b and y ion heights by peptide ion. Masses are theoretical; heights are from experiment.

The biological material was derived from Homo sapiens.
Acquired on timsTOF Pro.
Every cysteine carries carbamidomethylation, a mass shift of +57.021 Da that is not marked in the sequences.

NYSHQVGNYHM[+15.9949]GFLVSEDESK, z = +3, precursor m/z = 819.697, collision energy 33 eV
[
- 278.114 (72) b2
- 363.187 (66) y3
- 478.214 (45) y4
- 502.204 (10) b4
- 600.763 (64) b10++
- 607.257 (25) y5
- 630.263 (39) b5
- 674.280 (57) b11++
- 694.289 (46) y6
- 697.816 (69) y12++
- 729.331 (35) b6
- 779.348 (50) y13++
- 793.357 (39) y7
- 836.370 (95) y14++
- 864.880 (39) y15++
- 882.402 (47) b15++
- 900.396 (30) b8
- 906.441 (58) y8
- 914.415 (25) y16++
- 990.439 (72) b17++
- 1047.952 (49) b18++
- 1053.510 (22) y9
- 1063.459 (50) b9
- 1090.489 (100) y19++
- 1110.531 (26) y10
- 1112.474 (66) b19++
- 1155.990 (51) b20++
- 1257.567 (22) y11
]

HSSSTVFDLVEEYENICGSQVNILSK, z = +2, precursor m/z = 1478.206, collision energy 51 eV
[
- 574.356 (54) y5
- 599.278 (48) b6
- 801.483 (80) y7
- 861.374 (100) b8
- 974.458 (52) b9
- 1105.567 (71) y10
]

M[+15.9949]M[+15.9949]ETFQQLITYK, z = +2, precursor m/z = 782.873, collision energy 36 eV
[
- 310.176 (74) y2
- 411.224 (100) y3
- 424.121 (34) b3
- 524.308 (71) y4
- 637.392 (48) y5
- 672.237 (93) b5
- 765.451 (38) y6
- 800.295 (18) b6
- 893.509 (62) y7
- 928.354 (41) b7
- 1141.625 (14) y9
- 1270.668 (59) y10
]

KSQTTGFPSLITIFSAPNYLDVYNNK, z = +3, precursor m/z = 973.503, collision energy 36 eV
[
- 344.193 (29) b3
- 375.199 (28) y3
- 433.224 (18) y7++
- 445.241 (40) b4
- 467.735 (44) b9++
- 524.277 (19) b10++
- 538.262 (59) y4
- 580.819 (8) b11++
- 620.304 (7) y10++
- 631.343 (100) b12++
- 637.330 (9) y5
- 655.822 (7) y11++
- 687.885 (59) b13++
- 699.338 (23) y12++
- 750.378 (50) b7
- 752.357 (30) y6
- 761.419 (41) b14++
- 772.873 (33) y13++
- 804.935 (55) b15++
- 829.415 (33) y14++
- 840.454 (43) b16++
- 865.441 (7) y7
- 934.463 (31) b9
- 936.481 (49) y16++
- 1027.533 (32) b19++
- 1028.505 (19) y8
- 1047.547 (49) b10
- 1142.548 (8) y9
- 1160.631 (21) b11
- 1191.123 (44) b22++
- 1239.600 (39) y10
- 1261.679 (29) b12
- 1310.638 (20) y11
- 1374.763 (14) b13
- 1397.670 (26) y12
- 1544.738 (16) y13
]

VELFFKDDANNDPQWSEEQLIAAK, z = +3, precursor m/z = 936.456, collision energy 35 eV
[
- 218.150 (36) y2
- 229.118 (47) b2
- 289.187 (64) y3
- 342.202 (48) b3
- 402.271 (36) y4
- 451.253 (28) y8++
- 489.271 (26) b4
- 494.769 (56) y9++
- 515.355 (49) y5
- 587.809 (59) y10++
- 636.339 (28) b5
- 643.414 (22) y6
- 700.364 (100) y12++
- 704.823 (33) b12++
- 753.349 (32) b13++
- 757.878 (34) y13++
- 772.456 (29) y7
- 814.899 (19) y14++
- 817.378 (57) b14++
- 871.921 (44) y15++
- 901.499 (32) y8
- 907.439 (33) y16++
- 953.934 (12) b16++
- 988.531 (61) y9
- 994.488 (32) b8
- 1065.525 (24) b9
- 1082.977 (37) b18++
- 1086.514 (22) y19++
- 1160.048 (20) y20++
- 1174.610 (33) y10
- 1233.582 (6) y21++
- 1260.090 (17) b21++
- 1290.124 (6) y22++
- 1293.611 (28) b11
- 1295.608 (43) b22++
- 1331.127 (7) b23++
- 1399.722 (17) y12
- 1408.638 (26) b12
]

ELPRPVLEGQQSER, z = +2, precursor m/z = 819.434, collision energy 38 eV
[
- 496.288 (60) b4
- 704.332 (100) y6
- 805.493 (71) b7
- 934.536 (28) b8
- 946.459 (24) y8
- 1142.580 (57) y10
]

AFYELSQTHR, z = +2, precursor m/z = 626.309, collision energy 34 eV
[
- 219.113 (11) b2
- 312.178 (19) y2
- 382.176 (23) b3
- 413.226 (18) y3
- 511.219 (10) b4
- 541.284 (27) y4
- 624.303 (5) b5
- 628.316 (100) y5
- 711.335 (6) b6
- 741.400 (49) y6
- 870.443 (35) y7
- 1033.506 (42) y8
- 1077.500 (3) b9
- 1180.575 (8) y9
]

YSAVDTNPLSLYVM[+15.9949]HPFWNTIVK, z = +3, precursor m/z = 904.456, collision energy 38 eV
[
- 421.208 (100) b4
- 536.235 (60) b5
- 775.895 (58) y12++
- 875.953 (94) y14++
- 981.021 (62) y16++
- 1004.556 (58) y8
- 1038.043 (37) y17++
- 1146.080 (60) y19++
- 1195.614 (45) y20++
- 1288.651 (71) y10
]